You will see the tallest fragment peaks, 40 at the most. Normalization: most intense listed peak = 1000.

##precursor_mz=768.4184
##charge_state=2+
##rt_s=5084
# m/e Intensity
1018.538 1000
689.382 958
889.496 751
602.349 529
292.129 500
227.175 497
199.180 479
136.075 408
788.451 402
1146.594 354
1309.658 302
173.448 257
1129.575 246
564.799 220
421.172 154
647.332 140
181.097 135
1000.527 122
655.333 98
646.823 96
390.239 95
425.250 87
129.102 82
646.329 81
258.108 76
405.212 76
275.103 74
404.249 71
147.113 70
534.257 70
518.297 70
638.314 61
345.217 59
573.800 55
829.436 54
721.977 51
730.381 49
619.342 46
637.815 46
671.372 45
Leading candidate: LLYQETVSPTGSIK
How sure: confident, 99%
PTMs: none
Bonds covered: 9 of 13
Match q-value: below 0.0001
Source protein: Respiratory-chain NADH dehydrogenase 51 Kd subunit (CLOSTASPAR_04869, C0D6H2)
Location: 68-81
Assignments: {"1018.538": "y(10)", "689.382": "y(7)", "889.496": "y(9)", "602.349": "y(6)", "292.129": "internal YQ", "227.175": "b(2)", "199.180": "a(2)", "136.075": "immonium Y", "788.451": "y(8)", "1146.594": "y(11)", "1309.658": "y(12)", "1129.575": "y(11)-17", "564.799": "y(11)-18^2", "421.172": "internal YQE", "647.332": "b(5)", "1000.527": "y(10)-18", "655.333": "y(12)^2", "646.823": "y(12)-17^2", "390.239": "b(3)", "129.102": "y(1)-18", "646.329": "y(12)-18^2", "258.108": "internal QE", "405.212": "internal LYQ", "404.249": "y(4)", "147.113": "y(1)", "534.257": "internal LYQE", "518.297": "b(4)", "573.800": "y(11)^2", "829.436": "b(7)-18", "730.381": "b(6)-18", "619.342": "a(5)", "671.372": "y(7)-18"}

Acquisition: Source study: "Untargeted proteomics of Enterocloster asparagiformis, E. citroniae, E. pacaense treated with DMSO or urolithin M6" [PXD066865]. Study of urolithin metabolism by gut Enterocloster species. Cultures of E. asparagiformis, E. citroniae and E. pacaense were treated with urolithin M6 or DMSO vehicle, and untargeted proteomics was used to find proteins induced by the urolithin, leading to a 10-hydroxy urolithin dehydroxylase operon (uxd). Sample details: material: cell lysate; treatment: vehicle (DMSO); time: 4 h. Digestion enzyme: trypsin. Note that the instrument was Orbitrap Fusion.